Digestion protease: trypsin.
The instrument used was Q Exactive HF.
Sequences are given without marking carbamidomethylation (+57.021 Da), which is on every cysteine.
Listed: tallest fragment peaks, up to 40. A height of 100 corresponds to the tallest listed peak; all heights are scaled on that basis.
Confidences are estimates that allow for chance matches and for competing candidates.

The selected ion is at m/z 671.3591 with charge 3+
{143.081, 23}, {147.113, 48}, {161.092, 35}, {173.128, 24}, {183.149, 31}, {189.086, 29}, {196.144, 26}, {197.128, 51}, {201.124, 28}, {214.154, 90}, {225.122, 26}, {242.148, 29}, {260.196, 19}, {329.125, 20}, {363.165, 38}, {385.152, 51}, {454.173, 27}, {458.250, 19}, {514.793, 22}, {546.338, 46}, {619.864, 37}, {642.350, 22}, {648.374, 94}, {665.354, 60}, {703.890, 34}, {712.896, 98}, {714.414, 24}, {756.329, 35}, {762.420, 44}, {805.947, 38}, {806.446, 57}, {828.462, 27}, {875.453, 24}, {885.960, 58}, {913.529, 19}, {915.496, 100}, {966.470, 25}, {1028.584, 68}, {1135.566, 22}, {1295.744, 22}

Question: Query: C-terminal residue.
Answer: K (lysine).

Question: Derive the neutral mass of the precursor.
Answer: 2011.055 Da, where the mass equals 3 times (m/z − 1.00728).

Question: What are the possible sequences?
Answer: QICSVEGPILSNSRPVQK, near certain

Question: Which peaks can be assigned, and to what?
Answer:
y1 147.113
y6 714.414
y7 828.462
y8 915.496
y8 2+ 458.250
y9 1028.584
y9 2+ 514.793
y11 2+ 619.864
y12 1295.744
y12 2+ 648.374
y13 2+ 712.896
y14 2+ 762.420
y15 2+ 805.947
y16 2+ 885.960
b2 242.148
y13-H2O 2+ 703.890
b2-NH3 225.122
b3-NH3 385.152
b7-H2O 756.329
b9-H2O 966.470
a2 214.154
precursor-H2O 3+ 665.354
int(LS-CO) 173.128
int(PV) 197.128
int(LS) 201.124
y15 2+ 13C 806.446

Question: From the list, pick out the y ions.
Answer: y1, y6, y7, y8, y9, y11, y12, y13, y14, y15 and y16.

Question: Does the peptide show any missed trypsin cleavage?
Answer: Missed cleavages: none.

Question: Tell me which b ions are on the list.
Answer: b2.

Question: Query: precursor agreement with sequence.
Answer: The calculated m/z is 671.3580, so the error is +1.7 ppm.